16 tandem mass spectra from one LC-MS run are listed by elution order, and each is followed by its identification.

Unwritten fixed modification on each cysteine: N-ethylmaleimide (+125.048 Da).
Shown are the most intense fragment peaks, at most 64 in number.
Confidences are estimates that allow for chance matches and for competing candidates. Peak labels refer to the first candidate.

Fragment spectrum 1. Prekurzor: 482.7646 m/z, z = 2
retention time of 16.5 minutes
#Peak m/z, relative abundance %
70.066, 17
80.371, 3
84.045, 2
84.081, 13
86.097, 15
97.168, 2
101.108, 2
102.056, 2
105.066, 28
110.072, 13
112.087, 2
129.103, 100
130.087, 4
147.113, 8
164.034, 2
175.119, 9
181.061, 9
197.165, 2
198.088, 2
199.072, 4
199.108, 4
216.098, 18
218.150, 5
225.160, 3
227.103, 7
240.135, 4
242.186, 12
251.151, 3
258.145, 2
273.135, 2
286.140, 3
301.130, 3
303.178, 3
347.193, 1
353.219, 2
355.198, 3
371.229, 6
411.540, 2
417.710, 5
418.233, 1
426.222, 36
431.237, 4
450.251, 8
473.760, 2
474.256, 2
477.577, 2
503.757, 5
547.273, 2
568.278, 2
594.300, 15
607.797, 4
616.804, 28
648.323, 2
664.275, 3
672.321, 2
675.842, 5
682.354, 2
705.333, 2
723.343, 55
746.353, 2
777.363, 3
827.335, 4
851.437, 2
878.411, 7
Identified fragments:
y1 +R: 175.119
y2 +Q: 303.178
y3 +Q: 431.237
y4 +Y: 594.300
y5 +E: 723.343
y6 +K: 851.437
y6++: 426.222
b2 +LK: 242.186
b3 +E: 371.229
y5-H2O: 705.333
y6-NH3++: 417.710
b2-NH3: 225.160
b3-H2O: 353.219
precursor-H2O++: 473.760
precursor-NH3++: 474.256
imm(E-H2O): 84.045
imm(K-NH3): 84.081
imm(L/I): 86.097
imm(K): 101.108
imm(E): 102.056
imm(R-NH3): 112.087
Top hit: LKEYQQR (near certain)
Mods: none; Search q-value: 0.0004; Protein: RE72291p (GM130, Q8IGK8)
Probably co-isolated: SQPEKTETEAAEK (3+), giving y1 147.113, b2 216.098, y3 347.193, y4 418.233, y5 547.273, y6 648.323, y7 777.363, y8 878.411

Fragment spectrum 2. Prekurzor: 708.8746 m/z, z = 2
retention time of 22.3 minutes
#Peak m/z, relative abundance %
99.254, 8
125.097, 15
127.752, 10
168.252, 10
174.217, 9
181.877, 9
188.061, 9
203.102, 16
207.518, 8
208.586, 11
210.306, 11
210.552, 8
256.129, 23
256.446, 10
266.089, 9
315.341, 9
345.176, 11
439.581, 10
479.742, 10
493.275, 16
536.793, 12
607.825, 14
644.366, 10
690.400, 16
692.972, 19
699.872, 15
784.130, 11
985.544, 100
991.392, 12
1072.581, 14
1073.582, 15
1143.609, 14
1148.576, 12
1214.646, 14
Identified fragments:
y9: 985.544
y9++: 493.275
y10 +S: 1072.581
y10++: 536.793
y11 +A: 1143.609
y12 +A: 1214.646
y12++: 607.825
b2 +TT: 203.102
b4 +AA: 345.176
b3-H2O: 256.129
precursor-H2O++: 699.872
y10 iso1: 1073.582
Top hit: TTAASPSAQTTPKR (very likely)
Mods: none; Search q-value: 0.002

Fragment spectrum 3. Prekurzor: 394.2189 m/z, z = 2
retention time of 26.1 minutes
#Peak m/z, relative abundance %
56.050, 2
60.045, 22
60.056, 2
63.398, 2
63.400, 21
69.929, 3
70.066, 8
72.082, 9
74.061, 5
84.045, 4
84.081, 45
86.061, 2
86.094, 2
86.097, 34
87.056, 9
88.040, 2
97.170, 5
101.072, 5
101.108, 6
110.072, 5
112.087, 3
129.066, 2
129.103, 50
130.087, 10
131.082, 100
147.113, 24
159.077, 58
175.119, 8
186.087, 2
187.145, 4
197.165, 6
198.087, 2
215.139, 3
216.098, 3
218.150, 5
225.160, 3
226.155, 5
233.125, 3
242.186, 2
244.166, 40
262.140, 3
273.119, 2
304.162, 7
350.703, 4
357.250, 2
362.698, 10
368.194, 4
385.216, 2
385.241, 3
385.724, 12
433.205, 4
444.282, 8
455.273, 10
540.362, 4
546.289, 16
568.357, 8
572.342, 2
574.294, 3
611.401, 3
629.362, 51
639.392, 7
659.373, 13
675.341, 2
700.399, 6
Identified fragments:
y1 +K: 147.113
y2 +P: 244.166
y3 +L: 357.250
y4 +S: 444.282
y5 +Q: 572.342
y6 +G: 629.362
y7 +A: 700.399
y7++: 350.703
b2 +SA: 159.077
b3 +G: 216.098
y1-H2O: 129.103
y1-NH3: 130.087
y2-H2O: 226.155
b3-H2O: 198.087
a1: 60.045
a2: 131.082
precursor-H2O++: 385.216
AG internal: 129.066
GQ internal: 186.087
GQS internal: 273.119
imm(P): 70.066
imm(Q-NH3): 84.045
imm(K-NH3): 84.081
imm(L/I): 86.097
imm(Q): 101.072
imm(K): 101.108
Top hit: SAGQSLPK (near certain)
Mods: none; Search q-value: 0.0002

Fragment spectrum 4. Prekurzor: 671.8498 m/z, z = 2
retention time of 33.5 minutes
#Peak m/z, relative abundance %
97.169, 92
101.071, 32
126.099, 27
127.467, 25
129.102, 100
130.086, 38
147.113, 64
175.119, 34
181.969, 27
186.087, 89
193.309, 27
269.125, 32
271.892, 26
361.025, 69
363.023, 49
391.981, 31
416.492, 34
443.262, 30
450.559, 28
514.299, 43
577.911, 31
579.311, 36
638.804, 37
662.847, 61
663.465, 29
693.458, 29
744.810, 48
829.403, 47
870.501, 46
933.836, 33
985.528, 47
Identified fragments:
y1 +K: 147.113
y4 +PAQ: 443.262
y5 +A: 514.299
y8 +IKD: 870.501
y9 +D: 985.528
y11++ +TA: 579.311
b2 +AN: 186.087
b8: 829.403
y1-H2O: 129.102
y1-NH3: 130.086
b3-H2O: 269.125
precursor-H2O++: 662.847
imm(Q): 101.071
Top hit: ANTADIKDAPAQK (near certain)
Mods: none; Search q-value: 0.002

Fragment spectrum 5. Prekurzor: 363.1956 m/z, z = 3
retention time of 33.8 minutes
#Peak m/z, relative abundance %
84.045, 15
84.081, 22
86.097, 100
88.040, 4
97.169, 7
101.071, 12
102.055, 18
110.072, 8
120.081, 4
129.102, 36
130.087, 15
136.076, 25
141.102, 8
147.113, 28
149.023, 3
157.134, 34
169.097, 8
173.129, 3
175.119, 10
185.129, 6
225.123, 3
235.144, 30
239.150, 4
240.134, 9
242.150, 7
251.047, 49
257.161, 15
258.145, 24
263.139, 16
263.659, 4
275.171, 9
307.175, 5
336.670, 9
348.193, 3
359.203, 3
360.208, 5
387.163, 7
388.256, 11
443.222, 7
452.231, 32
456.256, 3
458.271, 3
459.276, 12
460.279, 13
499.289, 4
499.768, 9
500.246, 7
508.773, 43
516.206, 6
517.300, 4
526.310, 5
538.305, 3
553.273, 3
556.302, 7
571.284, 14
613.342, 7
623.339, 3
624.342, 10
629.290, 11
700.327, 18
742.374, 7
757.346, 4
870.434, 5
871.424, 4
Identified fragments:
y1 +K: 147.113
y2 +Q: 275.171
y3 +I: 388.256
y4 +E: 517.300
y7++ +RDD: 452.231
y8++ +L: 508.773
b2 +AL: 185.129
b4 +RD: 456.256
b5 +D: 571.284
b6 +E: 700.327
y1-H2O: 129.102
y1-NH3: 130.087
y2-H2O: 257.161
y2-NH3: 258.145
y4-H2O: 499.289
y7-H2O++: 443.222
y8-H2O++: 499.768
b5-H2O: 553.273
a2: 157.134
IQ internal: 242.150
RDD internal: 387.163
LRDD internal: 500.246
RDDE internal: 516.206
imm(E-H2O): 84.045
imm(K-NH3): 84.081
imm(L/I): 86.097
imm(D): 88.040
imm(Q): 101.071
imm(E): 102.055
Top hit: ALRDDEIQK (near certain)
Mods: none; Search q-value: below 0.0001; Protein: Isoleucine--tRNA ligase, cytoplasmic (IleRS, Q8MSW0)

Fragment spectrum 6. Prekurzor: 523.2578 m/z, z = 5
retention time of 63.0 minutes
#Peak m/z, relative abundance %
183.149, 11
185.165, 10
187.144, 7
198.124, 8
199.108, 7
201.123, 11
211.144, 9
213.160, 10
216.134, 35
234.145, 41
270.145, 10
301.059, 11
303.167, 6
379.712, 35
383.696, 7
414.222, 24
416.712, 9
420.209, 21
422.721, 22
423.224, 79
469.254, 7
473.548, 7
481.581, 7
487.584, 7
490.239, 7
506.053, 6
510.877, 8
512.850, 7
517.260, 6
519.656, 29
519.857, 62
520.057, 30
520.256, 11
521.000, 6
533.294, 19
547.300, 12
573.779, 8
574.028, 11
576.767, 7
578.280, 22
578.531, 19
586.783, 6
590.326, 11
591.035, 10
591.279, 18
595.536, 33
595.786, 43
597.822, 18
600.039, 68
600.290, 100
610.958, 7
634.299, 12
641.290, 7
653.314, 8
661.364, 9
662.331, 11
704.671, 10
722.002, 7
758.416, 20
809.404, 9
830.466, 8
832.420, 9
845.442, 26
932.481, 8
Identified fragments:
y2 +SK: 234.145
y4 +GE: 420.209
y5 +I: 533.294
y6 +E: 662.331
y7 +F: 809.404
y8++ +K: 469.254
y10++ +GV: 547.300
y11++ +T: 597.822
y13+++ +EH: 487.584
y18+++: 704.671
b2 +SK: 216.134
b3 +S: 303.167
b7++: 383.696
b10++ +QEE: 576.767
b11++ +E: 641.290
b12+++ +H: 473.548
b2-H2O: 198.124
b2-NH3: 199.108
precursor-H2O^5: 519.656
precursor-NH3^5: 519.857
precursor-NH3^5 iso1: 520.057
precursor-NH3^5 iso2: 520.256
Top hit: SKSPTHQQEEEHTGVKFEIGESK (near certain)
Mods: none; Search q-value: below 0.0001; Protein: Uncharacterized protein DmX (Rbcn-3A, Q24593)

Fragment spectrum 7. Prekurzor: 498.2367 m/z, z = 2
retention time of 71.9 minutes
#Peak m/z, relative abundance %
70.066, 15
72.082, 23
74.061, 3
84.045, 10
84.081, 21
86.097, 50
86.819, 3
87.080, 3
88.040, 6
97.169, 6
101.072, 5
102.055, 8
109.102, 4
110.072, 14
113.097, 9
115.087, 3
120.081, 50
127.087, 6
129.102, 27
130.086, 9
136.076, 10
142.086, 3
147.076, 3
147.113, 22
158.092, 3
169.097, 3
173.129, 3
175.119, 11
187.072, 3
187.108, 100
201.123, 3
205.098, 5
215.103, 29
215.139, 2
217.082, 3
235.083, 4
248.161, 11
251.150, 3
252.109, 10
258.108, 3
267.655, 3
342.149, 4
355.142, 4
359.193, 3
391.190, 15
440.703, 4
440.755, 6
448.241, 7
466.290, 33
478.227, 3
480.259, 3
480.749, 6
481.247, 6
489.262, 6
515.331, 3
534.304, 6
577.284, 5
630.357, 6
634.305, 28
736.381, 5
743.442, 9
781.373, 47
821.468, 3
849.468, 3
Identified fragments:
y1 +K: 147.113
y2 +T: 248.161
y4 +AE: 448.241
y5 +E: 577.284
y6 +G: 634.305
y7 +F: 781.373
y7++: 391.190
b2 +DV: 215.103
y1-H2O: 129.102
y1-NH3: 130.086
y3-H2O: 359.193
a1: 88.040
a2: 187.108
GE internal: 187.072
FG internal: 205.098
GEA internal: 258.108
imm(V): 72.082
imm(T): 74.061
imm(E-H2O): 84.045
imm(K-NH3): 84.081
imm(E): 102.055
imm(F): 120.081
Top hit: DVFGEAETK (near certain)
Mods: none; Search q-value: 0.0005; Protein: HECT and RLD domain containing E3 ubiquitin ligase 4, isoform C (Herc4, E8NHA2)

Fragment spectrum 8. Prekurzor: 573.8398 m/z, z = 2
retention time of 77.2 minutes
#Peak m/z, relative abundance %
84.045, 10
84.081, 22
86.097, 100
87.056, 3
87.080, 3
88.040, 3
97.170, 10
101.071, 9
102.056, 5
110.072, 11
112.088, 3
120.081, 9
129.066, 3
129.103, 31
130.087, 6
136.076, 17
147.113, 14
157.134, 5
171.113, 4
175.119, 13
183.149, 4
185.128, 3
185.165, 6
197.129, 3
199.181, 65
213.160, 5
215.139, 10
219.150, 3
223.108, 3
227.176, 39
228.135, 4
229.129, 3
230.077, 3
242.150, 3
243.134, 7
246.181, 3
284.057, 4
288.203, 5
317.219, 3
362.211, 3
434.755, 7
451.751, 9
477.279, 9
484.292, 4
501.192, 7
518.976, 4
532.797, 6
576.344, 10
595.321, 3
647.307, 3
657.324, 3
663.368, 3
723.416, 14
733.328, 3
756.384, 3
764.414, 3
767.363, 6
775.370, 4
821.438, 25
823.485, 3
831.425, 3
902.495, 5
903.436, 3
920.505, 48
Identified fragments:
y1 +K: 147.113
y2 +V: 246.181
y3 +A: 317.219
y7: 663.368
y8 +T: 764.414
y9 +G: 821.438
y10 +V: 920.505
b2 +II: 227.176
y1-H2O: 129.103
y1-NH3: 130.087
y10-H2O: 902.495
y10-H2O++: 451.751
a2: 199.181
AV internal: 171.113
IV-CO internal: 185.165
IV internal: 213.160
imm(K-NH3): 84.081
imm(L/I): 86.097
Top hit: IIVGTSSATAVK (near certain)
Mods: none; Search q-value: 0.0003; Protein: Retinoblastoma-binding protein 5 homolog (Rbbp5, Q9VPH8)

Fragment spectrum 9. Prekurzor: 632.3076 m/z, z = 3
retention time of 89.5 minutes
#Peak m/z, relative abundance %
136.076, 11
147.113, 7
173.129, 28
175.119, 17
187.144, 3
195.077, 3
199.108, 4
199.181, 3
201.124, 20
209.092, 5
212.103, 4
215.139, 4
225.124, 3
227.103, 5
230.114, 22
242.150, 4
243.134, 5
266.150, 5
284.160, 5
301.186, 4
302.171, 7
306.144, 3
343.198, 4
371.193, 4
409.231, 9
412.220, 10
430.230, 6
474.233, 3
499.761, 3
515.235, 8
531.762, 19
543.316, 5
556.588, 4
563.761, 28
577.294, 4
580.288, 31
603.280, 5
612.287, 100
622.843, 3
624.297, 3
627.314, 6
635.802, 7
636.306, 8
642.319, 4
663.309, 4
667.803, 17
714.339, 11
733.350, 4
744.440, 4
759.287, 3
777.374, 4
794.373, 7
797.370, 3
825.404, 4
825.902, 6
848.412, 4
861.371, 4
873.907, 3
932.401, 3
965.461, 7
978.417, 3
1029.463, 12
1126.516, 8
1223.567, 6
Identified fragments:
y1 +R: 175.119
y3 +PH: 409.231
y6 +SAM[+15.9949]: 714.339
y7 +M[+15.9949]: 861.371
y8 +A: 932.401
y9 +P: 1029.463
y9++: 515.235
y10 +P: 1126.516
y10++: 563.761
y11 +P: 1223.567
y11++: 612.287
y13++ +IE: 733.350
b2 +SL: 201.124
b3 +T: 302.171
b4 +Q: 430.230
b5 +I: 543.316
y7-CH4SO: 797.370
y9-CH4SO: 965.461
y10-CH4SO++: 531.762
y11-CH4SO++: 580.288
y11-H2O++: 603.280
y12-H2O++: 667.803
b3-H2O: 284.160
b4-H2O: 412.220
a2: 173.129
LT-CO internal: 187.144
EP-CO internal: 199.108
EP-H2O internal: 209.092
TQ-H2O internal: 212.103
LT internal: 215.139
IE-H2O internal: 225.124
EP internal: 227.103
TQ internal: 230.114
QI internal: 242.150
IE internal: 243.134
PPA internal: 266.150
LTQ internal: 343.198
QIE internal: 371.193
Top hit: SLTQIEPPPAM[+15.9949]SAM[+15.9949]PHR (near certain)
Mods: oxidation on M11 and oxidation on M14; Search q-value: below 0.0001; Protein: Protein virilizer (vir, Q9W1R5)

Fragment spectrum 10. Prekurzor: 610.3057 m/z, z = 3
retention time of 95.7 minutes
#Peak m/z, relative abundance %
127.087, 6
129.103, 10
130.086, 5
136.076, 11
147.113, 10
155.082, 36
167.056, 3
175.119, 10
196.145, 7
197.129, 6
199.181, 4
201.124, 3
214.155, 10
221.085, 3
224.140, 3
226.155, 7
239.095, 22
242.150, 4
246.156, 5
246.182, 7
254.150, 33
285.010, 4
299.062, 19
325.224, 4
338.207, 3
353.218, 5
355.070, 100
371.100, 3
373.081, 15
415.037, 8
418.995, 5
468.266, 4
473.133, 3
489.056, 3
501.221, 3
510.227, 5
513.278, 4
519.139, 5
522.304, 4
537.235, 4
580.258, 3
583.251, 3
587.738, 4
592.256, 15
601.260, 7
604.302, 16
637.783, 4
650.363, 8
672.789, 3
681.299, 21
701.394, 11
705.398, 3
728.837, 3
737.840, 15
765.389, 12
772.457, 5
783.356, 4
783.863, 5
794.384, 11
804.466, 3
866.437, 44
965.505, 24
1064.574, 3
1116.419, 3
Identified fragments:
y1 +K: 147.113
y2 +V: 246.182
y10++: 637.783
y11++ +S: 681.299
y12++ +L: 737.840
y13++ +L: 794.384
b2 +QI: 242.150
y1-H2O: 129.103
y1-NH3: 130.086
y11-NH3++: 672.789
y12-H2O++: 728.837
b2-H2O: 224.140
b3-NH3: 338.207
b13-H2O++: 783.356
a2: 214.155
precursor-H2O+++: 604.302
PHHE internal: 501.221
b13-H2O++ iso1: 783.863
Top hit: QILLSCNGPHHEEVK (very likely)
Mods: only the fixed ones; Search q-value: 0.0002; Protein: Nuclear pore complex protein Nup154 (Nup154, Q9V463)

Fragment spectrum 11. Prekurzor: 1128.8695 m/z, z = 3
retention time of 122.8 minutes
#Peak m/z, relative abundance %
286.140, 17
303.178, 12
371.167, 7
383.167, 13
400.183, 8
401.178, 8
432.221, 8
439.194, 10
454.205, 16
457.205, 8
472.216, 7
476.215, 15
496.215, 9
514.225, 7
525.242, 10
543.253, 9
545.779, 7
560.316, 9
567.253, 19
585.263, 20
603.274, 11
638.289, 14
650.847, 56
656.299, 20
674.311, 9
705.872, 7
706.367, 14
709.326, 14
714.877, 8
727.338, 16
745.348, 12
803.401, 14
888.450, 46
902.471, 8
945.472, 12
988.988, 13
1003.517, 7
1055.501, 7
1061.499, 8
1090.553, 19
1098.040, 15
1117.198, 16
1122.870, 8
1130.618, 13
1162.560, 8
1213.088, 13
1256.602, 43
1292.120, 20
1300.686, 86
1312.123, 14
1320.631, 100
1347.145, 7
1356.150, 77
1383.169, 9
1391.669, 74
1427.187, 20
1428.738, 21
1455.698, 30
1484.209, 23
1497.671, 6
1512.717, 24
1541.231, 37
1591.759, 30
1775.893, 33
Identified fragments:
y2 +QR: 303.178
y3 +E: 432.221
y4 +K: 560.316
y6 +NE: 803.401
y7 +V: 902.471
y8 +T: 1003.517
y9 +S: 1090.553
y9++: 545.779
y11 +PL: 1300.686
y11++: 650.847
y12 +Q: 1428.738
y12++: 714.877
y15 +PSY: 1775.893
y15++: 888.450
y16++ +N: 945.472
y17++ +S: 988.988
y19++ +AF: 1098.040
y20++ +E: 1162.560
y21++ +T: 1213.088
y22++ +S: 1256.602
y23++ +A: 1292.120
y24++ +G: 1320.631
y25++ +A: 1356.150
y26++ +A: 1391.669
y27++ +A: 1427.187
y28++ +G: 1455.698
y29++ +G: 1484.209
y30++ +G: 1512.717
y31++ +G: 1541.231
y32++ +T: 1591.759
y32+++: 1061.499
b8: 603.274
b9 +A: 674.311
b10 +A: 745.348
y12-H2O++: 705.872
y12-NH3++: 706.367
y24-NH3++: 1312.123
y25-H2O++: 1347.145
b3-H2O: 286.140
b5-H2O: 400.183
b6-H2O: 457.205
b7-H2O: 514.225
b8-H2O: 585.263
b9-H2O: 656.299
b10-H2O: 727.338
precursor-H2O+++: 1122.870
PSYQ internal: 476.215
Top hit: TTTGGGGAAAGASTEAFSNPSYQPLSTVNEKEQR (near certain)
Mods: none; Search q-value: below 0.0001

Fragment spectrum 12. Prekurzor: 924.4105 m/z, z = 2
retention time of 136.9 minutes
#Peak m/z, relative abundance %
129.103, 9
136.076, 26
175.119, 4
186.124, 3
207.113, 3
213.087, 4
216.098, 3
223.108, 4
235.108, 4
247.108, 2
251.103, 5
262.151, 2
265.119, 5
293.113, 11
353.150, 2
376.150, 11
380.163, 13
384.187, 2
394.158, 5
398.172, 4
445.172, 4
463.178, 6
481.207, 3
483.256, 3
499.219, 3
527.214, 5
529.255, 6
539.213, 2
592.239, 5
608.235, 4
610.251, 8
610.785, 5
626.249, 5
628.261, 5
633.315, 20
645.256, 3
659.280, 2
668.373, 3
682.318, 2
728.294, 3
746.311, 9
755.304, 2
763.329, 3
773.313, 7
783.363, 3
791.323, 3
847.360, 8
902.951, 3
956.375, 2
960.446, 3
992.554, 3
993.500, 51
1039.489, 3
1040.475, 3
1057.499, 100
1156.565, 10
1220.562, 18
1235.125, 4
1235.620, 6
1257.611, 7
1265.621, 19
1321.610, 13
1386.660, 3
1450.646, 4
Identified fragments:
y1 +R: 175.119
y2 +S: 262.151
y5 +M[+15.9949]YS: 659.280
y6 +S: 746.311
y7 +T: 847.360
y8 +L: 960.446
y9 +P: 1057.499
y9++: 529.255
y10 +Y: 1220.562
y10++: 610.785
y11 +T: 1321.610
y12 +E: 1450.646
b2 +FS: 235.108
b3 +Y: 398.172
b4 +E: 527.214
b5 +T: 628.261
b6 +Y: 791.323
y6-CH4SO: 682.318
y7-CH4SO: 783.363
y9-CH4SO: 993.500
y9-H2O: 1039.489
y9-NH3: 1040.475
y10-CH4SO: 1156.565
y11-CH4SO: 1257.611
y12-CH4SO: 1386.660
b3-H2O: 380.163
b5-H2O: 610.251
b6-H2O: 773.313
a2: 207.113
a4: 499.219
a6: 763.329
SY-CO internal: 223.108
TY-H2O internal: 247.108
SY internal: 251.103
TY internal: 265.119
YE internal: 293.113
YET-H2O internal: 376.150
YET internal: 394.158
imm(Y): 136.076
Top hit: FSYETYPLTSM[+15.9949]YSSR (near certain)
Mods: oxidation on M11; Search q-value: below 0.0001; Protein: Autophagy-related protein 2 (Atg2, Q9VZX7)

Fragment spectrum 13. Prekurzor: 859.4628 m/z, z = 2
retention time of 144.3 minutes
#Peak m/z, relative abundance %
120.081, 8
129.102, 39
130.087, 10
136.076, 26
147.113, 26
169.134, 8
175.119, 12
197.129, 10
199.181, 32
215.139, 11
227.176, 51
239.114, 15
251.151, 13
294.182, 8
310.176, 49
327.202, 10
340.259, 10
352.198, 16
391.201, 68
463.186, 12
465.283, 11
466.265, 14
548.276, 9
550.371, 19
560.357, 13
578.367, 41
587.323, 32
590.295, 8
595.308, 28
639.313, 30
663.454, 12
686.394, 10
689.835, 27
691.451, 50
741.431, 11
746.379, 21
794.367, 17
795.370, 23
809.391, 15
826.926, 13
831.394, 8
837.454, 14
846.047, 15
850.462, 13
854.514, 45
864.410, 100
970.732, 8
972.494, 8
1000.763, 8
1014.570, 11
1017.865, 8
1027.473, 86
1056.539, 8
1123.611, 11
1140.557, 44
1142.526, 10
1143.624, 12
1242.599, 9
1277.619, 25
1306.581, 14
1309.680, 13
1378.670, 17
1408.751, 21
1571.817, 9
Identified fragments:
y1 +K: 147.113
y2 +Y: 310.176
y4 +GV: 466.265
y5 +E: 595.308
y8 +PGD: 864.410
y9 +Y: 1027.473
y10 +L: 1140.557
y11 +H: 1277.619
y11++: 639.313
y12 +T: 1378.670
y12++: 689.835
y13++ +I: 746.379
b2 +LL: 227.176
b3 +I: 340.259
b5 +TH: 578.367
b6 +L: 691.451
b7 +Y: 854.514
b10 +PGD: 1123.611
b12 +EG: 1309.680
b13 +V: 1408.751
b14 +Y: 1571.817
y1-H2O: 129.102
y1-NH3: 130.087
b5-H2O: 560.357
a2: 199.181
a5: 550.371
a6: 663.454
precursor-H2O++: 850.462
IT-H2O internal: 197.129
IT internal: 215.139
TH internal: 239.114
HL internal: 251.151
ITH internal: 352.198
LITH internal: 465.283
imm(Y): 136.076
Top hit: LLITHLYPGDEGVYK (near certain)
Mods: none; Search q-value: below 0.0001

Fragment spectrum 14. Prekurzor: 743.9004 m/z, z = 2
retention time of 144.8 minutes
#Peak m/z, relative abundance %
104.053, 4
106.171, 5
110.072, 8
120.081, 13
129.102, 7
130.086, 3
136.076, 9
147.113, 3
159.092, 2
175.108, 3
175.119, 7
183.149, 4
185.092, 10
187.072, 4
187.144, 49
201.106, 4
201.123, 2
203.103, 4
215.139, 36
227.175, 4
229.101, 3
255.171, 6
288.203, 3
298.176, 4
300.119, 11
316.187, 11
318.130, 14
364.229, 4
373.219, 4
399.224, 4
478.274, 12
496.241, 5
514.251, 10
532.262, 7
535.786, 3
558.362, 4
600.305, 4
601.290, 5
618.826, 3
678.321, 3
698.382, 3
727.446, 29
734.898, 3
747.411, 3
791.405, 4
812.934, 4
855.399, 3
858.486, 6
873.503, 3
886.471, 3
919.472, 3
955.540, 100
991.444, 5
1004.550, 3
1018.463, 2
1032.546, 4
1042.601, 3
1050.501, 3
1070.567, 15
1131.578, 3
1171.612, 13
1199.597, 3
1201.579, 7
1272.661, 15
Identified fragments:
y1 +R: 175.119
y2 +L: 288.203
y6: 727.446
y6++: 364.229
y7 +M: 858.486
y8 +P: 955.540
y8++: 478.274
y9 +D: 1070.567
y9++: 535.786
y10 +T: 1171.612
y11 +T: 1272.661
b2 +TL: 215.139
b3 +T: 316.187
b5 +TD: 532.262
b11: 1199.597
b3-H2O: 298.176
b4-H2O: 399.224
b5-H2O: 514.251
a2: 187.144
precursor-H2O++: 734.898
TT-CO internal: 175.108
TT-H2O internal: 185.092
PM-CO internal: 201.106
TT internal: 203.103
IL internal: 227.175
PM internal: 229.101
TTD-H2O internal: 300.119
TTD internal: 318.130
imm(M): 104.053
Top hit: TLTTDPMPTQILR (near certain)
Mods: none; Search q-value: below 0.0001; Protein: LP18708p (nocte, Q9W2U7)

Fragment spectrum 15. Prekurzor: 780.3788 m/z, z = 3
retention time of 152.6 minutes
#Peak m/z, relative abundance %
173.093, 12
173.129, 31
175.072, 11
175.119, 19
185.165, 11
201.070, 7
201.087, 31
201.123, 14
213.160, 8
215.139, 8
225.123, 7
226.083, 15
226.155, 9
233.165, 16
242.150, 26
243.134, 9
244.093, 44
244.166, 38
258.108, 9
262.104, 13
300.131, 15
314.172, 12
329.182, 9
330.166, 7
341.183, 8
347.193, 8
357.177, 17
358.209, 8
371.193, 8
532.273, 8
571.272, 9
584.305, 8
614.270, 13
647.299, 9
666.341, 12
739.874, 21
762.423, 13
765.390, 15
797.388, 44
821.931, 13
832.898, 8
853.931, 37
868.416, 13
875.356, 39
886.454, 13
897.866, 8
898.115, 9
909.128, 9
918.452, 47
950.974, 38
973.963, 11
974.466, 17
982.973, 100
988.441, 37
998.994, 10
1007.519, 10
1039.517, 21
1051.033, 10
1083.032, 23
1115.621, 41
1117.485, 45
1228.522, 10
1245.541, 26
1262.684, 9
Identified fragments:
y2 +PK: 244.166
y3 +N: 358.209
y11++: 666.341
y12++ +F: 739.874
y13++ +D: 797.388
y14++ +L: 853.931
y15++ +E: 918.452
y16++ +E: 982.973
y17++ +I: 1039.517
y18++ +S: 1083.032
b2 +SS: 175.072
b3 +S: 262.104
y2-H2O: 226.155
y3-NH3: 341.183
y13-CH4SO++: 765.390
y14-CH4SO++: 821.931
y15-CH4SO++: 886.454
y16-CH4SO++: 950.974
y16-H2O++: 973.963
y16-NH3++: 974.466
y17-CH4SO++: 1007.519
y18-CH4SO++: 1051.033
b3-H2O: 244.093
b4-H2O: 357.177
SIE internal: 330.166
Top hit: SSSIEELDFSRNNLM[+15.9949]ELNPK (near certain)
Mods: oxidation on M15; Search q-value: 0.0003

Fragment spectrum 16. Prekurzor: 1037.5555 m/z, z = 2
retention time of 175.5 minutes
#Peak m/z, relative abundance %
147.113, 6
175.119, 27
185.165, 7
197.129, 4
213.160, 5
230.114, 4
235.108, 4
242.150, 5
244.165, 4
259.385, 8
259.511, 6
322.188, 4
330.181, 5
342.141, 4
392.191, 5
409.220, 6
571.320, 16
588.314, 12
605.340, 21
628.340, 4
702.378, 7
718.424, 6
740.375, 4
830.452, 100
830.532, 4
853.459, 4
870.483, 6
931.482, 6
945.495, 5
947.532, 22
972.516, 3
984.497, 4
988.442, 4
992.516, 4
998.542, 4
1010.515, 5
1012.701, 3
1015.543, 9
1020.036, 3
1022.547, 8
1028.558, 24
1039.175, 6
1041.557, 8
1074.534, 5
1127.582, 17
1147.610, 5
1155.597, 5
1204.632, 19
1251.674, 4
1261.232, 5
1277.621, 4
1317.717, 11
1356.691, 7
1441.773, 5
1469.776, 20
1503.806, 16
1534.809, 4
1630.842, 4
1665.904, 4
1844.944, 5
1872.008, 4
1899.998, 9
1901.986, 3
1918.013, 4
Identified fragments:
y1 +R: 175.119
y2 +F: 322.188
y3 +S: 409.220
y5 +PV: 605.340
y6 +L: 718.424
y8 +TQ: 947.532
y10 +AE: 1147.610
y11 +G: 1204.632
y12 +I: 1317.717
y13 +W: 1503.806
y14++ +R: 830.452
y16++ +SD: 931.482
b2 +IV: 213.160
b5 +SDR: 571.320
b7 +WI: 870.483
b9 +GA: 998.542
b10 +E: 1127.582
b12 +TQ: 1356.691
b13 +L: 1469.776
b15 +PV: 1665.904
b17 +SF: 1899.998
y3-NH3: 392.191
y5-NH3: 588.314
y16-NH3: 1844.944
b6-NH3: 740.375
b7-NH3: 853.459
a2: 185.165
a13: 1441.773
a17: 1872.008
precursor-H2O++: 1028.558
PV internal: 197.129
TQ internal: 230.114
SF internal: 235.108
QL internal: 242.150
Top hit: IVSDRWIGAETQLPVSFR (near certain)
Mods: none; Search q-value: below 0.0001; Protein: U5 small nuclear ribonucleoprotein 200 kDa helicase (Brr2, Q9VUV9)

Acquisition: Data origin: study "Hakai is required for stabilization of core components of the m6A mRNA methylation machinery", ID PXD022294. In terms of species, the sample is from Drosophila melanogaster. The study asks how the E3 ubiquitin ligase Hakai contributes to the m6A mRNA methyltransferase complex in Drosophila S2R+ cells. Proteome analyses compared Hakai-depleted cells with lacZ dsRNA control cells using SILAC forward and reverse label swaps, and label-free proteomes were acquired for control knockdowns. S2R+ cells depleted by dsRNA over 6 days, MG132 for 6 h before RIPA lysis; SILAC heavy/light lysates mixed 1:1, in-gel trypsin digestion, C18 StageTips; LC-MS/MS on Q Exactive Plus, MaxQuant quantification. Experimental condition: strain: S2R+; material: cells; genotype: control knockdown (lacZ dsRNA). Proteins were digested with trypsin. Spectra were acquired by HCD fragmentation; the instrument was Q Exactive Plus.